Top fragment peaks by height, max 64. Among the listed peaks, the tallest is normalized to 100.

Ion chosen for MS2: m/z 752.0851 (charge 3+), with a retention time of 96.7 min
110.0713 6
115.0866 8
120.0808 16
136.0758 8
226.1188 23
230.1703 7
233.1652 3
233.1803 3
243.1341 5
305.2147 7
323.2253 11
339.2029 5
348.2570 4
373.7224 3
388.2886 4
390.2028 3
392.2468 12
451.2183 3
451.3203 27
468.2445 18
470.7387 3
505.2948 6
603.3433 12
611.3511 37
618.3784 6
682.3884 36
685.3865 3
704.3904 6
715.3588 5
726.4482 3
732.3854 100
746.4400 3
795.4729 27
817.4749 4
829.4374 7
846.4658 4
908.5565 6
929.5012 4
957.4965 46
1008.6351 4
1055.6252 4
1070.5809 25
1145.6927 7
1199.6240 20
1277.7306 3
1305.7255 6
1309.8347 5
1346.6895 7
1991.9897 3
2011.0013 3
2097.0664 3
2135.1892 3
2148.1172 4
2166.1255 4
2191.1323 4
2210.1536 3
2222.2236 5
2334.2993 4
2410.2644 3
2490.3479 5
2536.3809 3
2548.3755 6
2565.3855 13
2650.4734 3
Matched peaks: 451.32 y1; 611.35 y2; 682.39 y3; 795.47 y4; 908.56 y5; 1055.63 y6; 392.25 b1; 603.34 b3; 732.39 b4; 829.44 b5; 957.50 b6; 1070.58 b7; 1199.62 b8; 1346.69 b9; 715.36 b4-NH3; 704.39 a4; 929.50 a6; 226.12 int. PQ; 243.13 int. LE; 339.20 int. PQL; 390.20 int. LEF; 468.24 int. EPQL; 120.08 immonium F; 305.21 tag ion
Peptide matches:
1. [+304.2071]-SPNEPQLEFILAC[+57.0215]K[+304.2071], 99%
Molecular formula: C89[13C]14H166N20[15N]4O29S
Precursor mass error: +0.5 ppm
Matched intensity: 72%
Bonds covered: 12 of 13
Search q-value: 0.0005
Protein's organism: Rattus norvegicus
Measured neutral mass: 2253.233 Da
Residues the ladder does not order: P2-N3

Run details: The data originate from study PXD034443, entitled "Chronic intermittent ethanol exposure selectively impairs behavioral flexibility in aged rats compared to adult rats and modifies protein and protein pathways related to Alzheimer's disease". Species: Rattus norvegicus. The sample: material: hippocampus; time: young adult (8 weeks old at start); tmt mix: ethanol gavage and water gavage rats; fraction: 4. The proteins were cleaved with trypsin. Instrument for these spectra: Q Exactive HF.